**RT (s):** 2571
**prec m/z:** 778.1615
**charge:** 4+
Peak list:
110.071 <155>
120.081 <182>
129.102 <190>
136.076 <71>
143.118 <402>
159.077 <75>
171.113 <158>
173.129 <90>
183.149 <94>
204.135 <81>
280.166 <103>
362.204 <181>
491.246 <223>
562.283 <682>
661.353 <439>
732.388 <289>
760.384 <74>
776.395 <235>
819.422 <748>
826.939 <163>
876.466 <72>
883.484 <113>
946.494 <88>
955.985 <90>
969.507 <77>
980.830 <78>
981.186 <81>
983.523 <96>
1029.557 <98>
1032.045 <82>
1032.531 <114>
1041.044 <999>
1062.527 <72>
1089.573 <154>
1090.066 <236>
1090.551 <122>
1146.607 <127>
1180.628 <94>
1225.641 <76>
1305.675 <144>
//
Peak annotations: 204.135 y2+ | 362.204 y4+ | 491.246 y5+ | 562.283 y6+ | 661.353 y7+ | 732.388 y8+ | 819.422 y9+ | 1029.557 y11+ | 171.113 b2+ | 1305.675 b12+ | 826.939 b15++ | 883.484 b16++ | 983.523 b18++ | 1041.044 b19++ | 1089.573 b20++ | 969.507 b28+++ | 129.102 y1-H2O+ | 1032.531 b19-NH3++ | 143.118 a2+ | 159.077 int TG | 110.071 H immonium | 1090.066 b20++ iso1
Proposed peptide: GLDQLLHEQTGLPIHIAEDPLSAVAEGTGK
Chance of being right: 90%
Runners-up: none
Modified residues: none
Monoisotopic mass: 3108.6091 Da
Precursor mass error: +2.5 ppm
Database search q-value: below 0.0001
From protein: Cell shape-determining protein MreB (mreB, B2UP08)
Position in protein: 298-327
Organism: Akkermansia muciniphila

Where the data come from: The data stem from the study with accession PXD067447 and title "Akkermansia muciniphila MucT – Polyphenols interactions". This one is from Akkermansia muciniphila ATCC BAA-835. Conditions of this sample: strain: MucT (ATCC BAA-835); material: cells; medium: basal medium; treatment: vehicle control; time: 21 h. The digesting enzyme was trypsin. The spectra come from Orbitrap Exploris 480, and fragmentation was by HCD.